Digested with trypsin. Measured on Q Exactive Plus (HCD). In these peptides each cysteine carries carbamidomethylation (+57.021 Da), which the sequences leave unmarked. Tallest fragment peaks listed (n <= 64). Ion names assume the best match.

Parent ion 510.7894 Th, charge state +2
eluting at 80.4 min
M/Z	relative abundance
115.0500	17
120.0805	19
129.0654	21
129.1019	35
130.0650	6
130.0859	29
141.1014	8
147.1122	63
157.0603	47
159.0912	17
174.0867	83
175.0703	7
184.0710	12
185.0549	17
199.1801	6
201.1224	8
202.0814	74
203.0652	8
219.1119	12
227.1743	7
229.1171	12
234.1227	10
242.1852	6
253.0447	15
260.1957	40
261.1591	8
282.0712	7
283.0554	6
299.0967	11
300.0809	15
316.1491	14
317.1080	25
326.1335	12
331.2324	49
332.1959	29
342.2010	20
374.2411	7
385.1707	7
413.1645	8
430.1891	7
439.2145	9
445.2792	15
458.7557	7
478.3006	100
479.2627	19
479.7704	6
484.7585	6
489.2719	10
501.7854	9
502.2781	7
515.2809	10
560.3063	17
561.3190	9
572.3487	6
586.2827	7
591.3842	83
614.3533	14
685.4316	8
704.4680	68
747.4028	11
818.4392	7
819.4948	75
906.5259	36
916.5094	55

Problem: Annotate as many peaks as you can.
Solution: {"120.0805": "Imm-F", "129.1019": "y1-H2O", "130.0859": "y1-NH3", "147.1122": "y1", "174.0867": "a2", "175.0703": "int. SD-CO", "184.0710": "b2-H2O", "185.0549": "b2-NH3", "199.1801": "int. LL-CO", "201.1224": "int. DL-CO", "202.0814": "b2", "203.0652": "int. SD", "219.1119": "int. FA", "227.1743": "int. LL", "229.1171": "int. DL", "242.1852": "y2-H2O", "260.1957": "y2", "261.1591": "int. LF", "299.0967": "b3-H2O", "300.0809": "b3-NH3", "316.1491": "int. SDL", "317.1080": "b3", "331.2324": "y3", "332.1959": "int. LFA", "342.2010": "int. DLL", "374.2411": "int. LLF", "413.1645": "b4-NH3", "430.1891": "b4", "445.2792": "int. LLFA", "478.3006": "y4", "489.2719": "int. DLLF", "501.7854": "parent-H2O++", "502.2781": "parent-NH3++", "591.3842": "y5", "704.4680": "y6", "819.4948": "y7", "906.5259": "y8"}

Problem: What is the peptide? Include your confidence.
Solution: NSDLLFALK (0.99)

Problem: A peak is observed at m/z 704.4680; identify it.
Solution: Identity of m/z 704.4680: y6 - the last 6 residues (LLFALK), charge 1+.

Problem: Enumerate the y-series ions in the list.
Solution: y1, y2, y3, y4, y5, y6, y7 and y8.

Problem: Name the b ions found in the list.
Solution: b2, b3 and b4.

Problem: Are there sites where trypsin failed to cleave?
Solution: The peptide contains none.